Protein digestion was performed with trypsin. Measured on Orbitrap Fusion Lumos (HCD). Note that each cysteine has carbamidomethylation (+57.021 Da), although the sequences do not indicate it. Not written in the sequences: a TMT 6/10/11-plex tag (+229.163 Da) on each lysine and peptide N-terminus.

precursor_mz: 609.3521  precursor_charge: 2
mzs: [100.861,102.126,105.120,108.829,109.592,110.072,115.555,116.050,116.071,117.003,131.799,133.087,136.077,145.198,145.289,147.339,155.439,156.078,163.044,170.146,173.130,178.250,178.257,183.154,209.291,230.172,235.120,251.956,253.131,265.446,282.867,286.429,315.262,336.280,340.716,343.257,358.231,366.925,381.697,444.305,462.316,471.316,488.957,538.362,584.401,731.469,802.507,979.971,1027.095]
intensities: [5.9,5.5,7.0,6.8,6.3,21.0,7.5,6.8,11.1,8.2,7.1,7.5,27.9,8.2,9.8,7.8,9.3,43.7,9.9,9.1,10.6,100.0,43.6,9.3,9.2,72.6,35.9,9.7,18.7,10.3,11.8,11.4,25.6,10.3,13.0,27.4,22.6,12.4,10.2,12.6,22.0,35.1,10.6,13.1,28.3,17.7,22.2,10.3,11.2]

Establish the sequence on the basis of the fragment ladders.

The precursor m/z of 609.3521 at charge 2+ translates to a neutral mass of 1216.690 Da.

Series: b; read from: N-terminus; start: a proton (1.007):
b1 358.231: +357.224 = Q with the terminal +229.16
b2 471.316: +113.085 = L/I
b3 584.401: +113.085 = L/I
b4 731.469: +147.068 = F
b5 802.507: +71.038 = A
Gap from the last b ion to MH+ - H2O: 397.18 = a gap (residues unknown)

These steps get as far as QLLFA[397.18 Da], leaving the gaps open. Each L may be isoleucine.

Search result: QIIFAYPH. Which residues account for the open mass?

397.18: YPH, 397.175 by calculation
The peptide's calculated mass is 1216.681 Da.

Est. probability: 99%
Peak labels:
- 156.08: y1
- 253.13: y2
- 358.23: b1
- 471.32: b2
- 584.40: b3
- 731.47: b4
- 802.51: b5
- 235.12: y2-H2O
- 110.07: imm H
- 136.08: imm Y
- 230.17: intact tag